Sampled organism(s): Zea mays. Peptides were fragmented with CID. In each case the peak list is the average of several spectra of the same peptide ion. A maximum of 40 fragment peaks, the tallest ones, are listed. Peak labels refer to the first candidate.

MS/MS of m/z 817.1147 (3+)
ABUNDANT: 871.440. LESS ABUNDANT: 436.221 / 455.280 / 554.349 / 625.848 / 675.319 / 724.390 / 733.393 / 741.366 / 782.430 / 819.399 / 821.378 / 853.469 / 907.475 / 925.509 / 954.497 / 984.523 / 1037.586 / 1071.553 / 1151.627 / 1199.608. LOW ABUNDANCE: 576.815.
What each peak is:
mz,ion
675.319,y6
871.440,y8 +PV
436.221,y8²⁺
984.523,y9 +L
1071.553,y10 +S
1199.608,y11 +Q
455.280,b4
554.349,b5 +V
782.430,b7 +NN
853.469,b8 +A
1037.586,b10 +AI
1151.627,b12 +GG
907.475,b9-NH3
Top candidate: LDILVNNAAIGGVQSLPVENVGEK (prob. 90%)
Modifications: none; Elemental formula: C107H181N29O36; Backbone bonds with an ion: 11 of 23; Residues whose order the peaks leave open: L1-L4, A9-I10, P17-V18, E19-K24